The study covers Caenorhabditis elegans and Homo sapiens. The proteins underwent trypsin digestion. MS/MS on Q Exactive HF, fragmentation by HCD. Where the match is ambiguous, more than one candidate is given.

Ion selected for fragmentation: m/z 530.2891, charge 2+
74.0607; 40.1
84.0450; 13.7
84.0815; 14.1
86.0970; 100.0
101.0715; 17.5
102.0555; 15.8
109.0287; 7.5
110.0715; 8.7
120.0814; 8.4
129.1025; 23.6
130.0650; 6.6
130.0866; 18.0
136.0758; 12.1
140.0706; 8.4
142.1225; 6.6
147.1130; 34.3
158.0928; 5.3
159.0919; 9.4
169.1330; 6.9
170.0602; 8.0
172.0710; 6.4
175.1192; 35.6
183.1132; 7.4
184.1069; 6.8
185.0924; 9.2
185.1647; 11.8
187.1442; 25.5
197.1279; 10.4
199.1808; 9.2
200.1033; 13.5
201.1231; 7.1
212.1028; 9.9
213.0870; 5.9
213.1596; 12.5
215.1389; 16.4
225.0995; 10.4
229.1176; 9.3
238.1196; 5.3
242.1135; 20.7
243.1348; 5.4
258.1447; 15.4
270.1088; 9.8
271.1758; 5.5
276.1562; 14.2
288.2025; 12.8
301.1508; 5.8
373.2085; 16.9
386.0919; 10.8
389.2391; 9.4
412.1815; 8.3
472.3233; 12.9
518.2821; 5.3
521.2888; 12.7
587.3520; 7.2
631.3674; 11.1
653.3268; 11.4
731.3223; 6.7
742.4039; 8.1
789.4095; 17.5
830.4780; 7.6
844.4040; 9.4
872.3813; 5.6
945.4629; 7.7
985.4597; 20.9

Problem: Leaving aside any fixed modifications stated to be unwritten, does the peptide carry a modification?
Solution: The answer is no.

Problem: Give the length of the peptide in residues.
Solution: 9 residues in total.

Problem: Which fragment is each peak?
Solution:
147.11 y1
276.16 y2
389.24 y3
518.28 y4
631.37 y5
301.15 b3
129.10 y1-H2O
130.09 y1-NH3
258.14 y2-H2O
742.40 y6-NH3
212.10 b2-H2O
213.09 b2-NH3
412.18 b4-NH3
653.33 b6-H2O
101.07 a1
74.06 imm T
84.05 imm E-H2O
84.08 imm K-NH3
86.10 imm L/I
102.06 imm E

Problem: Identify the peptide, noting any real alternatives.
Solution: QTAQLEIEK
Conf.: 99%